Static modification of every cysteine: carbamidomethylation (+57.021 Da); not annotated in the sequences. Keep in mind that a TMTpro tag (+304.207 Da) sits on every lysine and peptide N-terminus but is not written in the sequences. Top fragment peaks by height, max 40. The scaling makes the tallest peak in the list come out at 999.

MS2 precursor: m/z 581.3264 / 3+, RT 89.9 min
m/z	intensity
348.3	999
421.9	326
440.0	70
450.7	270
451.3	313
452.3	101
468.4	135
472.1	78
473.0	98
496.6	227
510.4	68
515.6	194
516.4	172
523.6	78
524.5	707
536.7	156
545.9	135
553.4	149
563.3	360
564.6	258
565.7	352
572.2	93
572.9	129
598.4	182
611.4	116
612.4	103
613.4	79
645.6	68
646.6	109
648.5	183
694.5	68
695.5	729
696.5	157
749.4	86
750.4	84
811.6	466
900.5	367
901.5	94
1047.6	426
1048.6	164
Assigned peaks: [(348.3, "y3^2+"), (421.9, "y4^2+"), (450.7, "b5^2+"), (451.3, "y1"), (452.3, "y1 isotope"), (468.4, "b1"), (524.5, "b6^2+"), (572.9, "b7^2+"), (598.4, "y2"), (646.6, "b8^2+"), (694.5, "b3-H2O"), (695.5, "y3"), (696.5, "y3 isotope"), (900.5, "b5"), (901.5, "b5 isotope"), (1047.6, "b6"), (1048.6, "b6 isotope")]
ID: YFPGMFPFK
Estimated confidence: 99%
Elemental formula: C75[13C]14H126N12[15N]4O17S
Theoretical neutral mass: 1740.9559 Da
Cleavages seen: 5 of 8
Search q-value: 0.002
From protein: Scavenger receptor class B member 1 (SCARB1, Q8WTV0)
Neutral mass: 1740.957 Da
Order not fixed by the main ion series: F2-M5

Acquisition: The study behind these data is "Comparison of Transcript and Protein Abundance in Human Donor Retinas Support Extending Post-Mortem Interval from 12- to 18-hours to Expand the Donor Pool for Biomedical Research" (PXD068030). The sample is from Homo sapiens. Conditions of this sample: material: retina (macular punch inferior to fovea); mixed in multiplex: post-mortem interval 12 h and 18 h, 7 donors; fraction: high pH fraction 40% acetonitrile. Proteins were proteolysed with trypsin. How were the spectra acquired? On Orbitrap Eclipse, using CID. Low-resolution MS/MS; allow 0.5 m/z on fragment masses.